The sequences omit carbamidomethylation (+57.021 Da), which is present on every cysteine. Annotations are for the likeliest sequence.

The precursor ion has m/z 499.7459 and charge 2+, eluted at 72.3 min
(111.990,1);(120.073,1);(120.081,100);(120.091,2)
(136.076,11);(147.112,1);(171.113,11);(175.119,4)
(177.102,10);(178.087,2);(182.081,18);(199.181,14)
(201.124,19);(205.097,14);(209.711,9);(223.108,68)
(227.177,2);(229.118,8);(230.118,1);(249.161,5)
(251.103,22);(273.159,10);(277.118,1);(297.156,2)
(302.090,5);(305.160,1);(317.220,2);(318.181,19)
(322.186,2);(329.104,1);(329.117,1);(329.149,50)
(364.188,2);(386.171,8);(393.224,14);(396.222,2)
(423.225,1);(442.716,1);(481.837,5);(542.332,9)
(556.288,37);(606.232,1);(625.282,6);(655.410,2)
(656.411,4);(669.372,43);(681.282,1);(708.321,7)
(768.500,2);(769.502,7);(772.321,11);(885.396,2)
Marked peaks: 147.11 = y1 +K | 423.23 = y3 +FE | 625.28 = y5 +SD | 772.32 = y6 +M(+15.99) | 885.40 = y7 +L | 227.18 = b2 +LL | 708.32 = y6-CH4SO | 199.18 = a2 | 120.08 = imm F
Putative peptide: LLM(+15.99)SDFEK
How sure: 0.99
Chemical formula: C44H71N9O15S; Calculated monoisotopic mass: 997.4790 Da; Precursor error: -1.8 ppm; Matched intensity: 25%; Source protein: Peptidase M13 (BSQ49_11725, A0A3Q8CTP1); Position in protein: 48-55; Taxon: Liquorilactobacillus hordei
Probable second peptide in the scan: DIILPQAVK (2+, m/z 498.81): 229.12 = b2 | 317.22 = y3 | 542.33 = y5 | 655.41 = y6 | 768.50 = y7

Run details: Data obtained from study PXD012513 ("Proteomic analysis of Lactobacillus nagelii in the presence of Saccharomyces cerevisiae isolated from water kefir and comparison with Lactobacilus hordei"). Sample details: organism: Liquorilactobacillus hordei; strain: TMW 1.1822; material: whole culture cells; treatment: none (single culture); time: 10 hour; medium: water kefir medium. The digesting enzyme was trypsin. Instrument: Q Exactive HF, HCD.